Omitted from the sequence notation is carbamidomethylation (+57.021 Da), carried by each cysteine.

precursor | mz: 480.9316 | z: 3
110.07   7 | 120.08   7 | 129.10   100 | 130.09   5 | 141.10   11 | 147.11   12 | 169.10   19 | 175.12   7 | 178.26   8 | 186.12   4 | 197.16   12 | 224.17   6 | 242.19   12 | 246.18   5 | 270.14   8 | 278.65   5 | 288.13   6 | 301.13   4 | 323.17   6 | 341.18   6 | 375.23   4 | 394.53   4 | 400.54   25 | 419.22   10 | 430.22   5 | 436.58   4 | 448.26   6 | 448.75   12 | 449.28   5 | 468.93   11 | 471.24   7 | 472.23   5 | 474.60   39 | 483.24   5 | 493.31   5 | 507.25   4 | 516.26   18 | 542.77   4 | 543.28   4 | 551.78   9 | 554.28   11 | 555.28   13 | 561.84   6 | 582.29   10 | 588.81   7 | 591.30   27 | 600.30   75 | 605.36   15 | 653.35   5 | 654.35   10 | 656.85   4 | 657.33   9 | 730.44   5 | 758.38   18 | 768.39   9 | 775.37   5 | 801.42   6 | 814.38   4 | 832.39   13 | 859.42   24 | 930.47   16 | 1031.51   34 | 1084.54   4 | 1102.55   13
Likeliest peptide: KIPATATTTHGNTK (high)
Modified residues: none; Theoretical neutral mass: 1439.7732 Da; Intensity explained: 65%; From protein: Vacuolar membrane-associated protein IML1 (IML1, P47170); Protein positions: 600-613; Residues whose order the peaks leave open: G11-T13
Peak assignments:
* 147.11 = y1+
* 419.22 = y4+
* 278.65 = y5++
* 657.33 = y6+
* 758.38 = y7+
* 859.42 = y8+
* 430.22 = y8++
* 930.47 = y9+
* 1031.51 = y10+
* 516.26 = y10++
* 1102.55 = y11+
* 551.78 = y11++
* 600.30 = y12++
* 400.54 = y12+++
* 656.85 = y13++
* 242.19 = b2+
* 129.10 = y1-H2O+
* 130.09 = y1-NH3+
* 507.25 = y10-H2O++
* 1084.54 = y11-H2O+
* 542.77 = y11-H2O++
* 591.30 = y12-H2O++
* 224.17 = b2-H2O+
* 493.31 = b5-H2O+
* 588.81 = b12-NH3++
* 141.10 = int. PA-CO
* 169.10 = int. PA
* 270.14 = int. PAT
* 341.18 = int. PATA
* 543.28 = int. PATATT
* 110.07 = imm. H

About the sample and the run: Taxon: Saccharomyces cerevisiae. Sample conditions: material: recombinant full-length Sgo1 with condensin holo-complex; treatment: BS3 crosslinking; extract: gel band, GluC then trypsin digest. For digestion, trypsin was used. Source instrument: Orbitrap Fusion Lumos.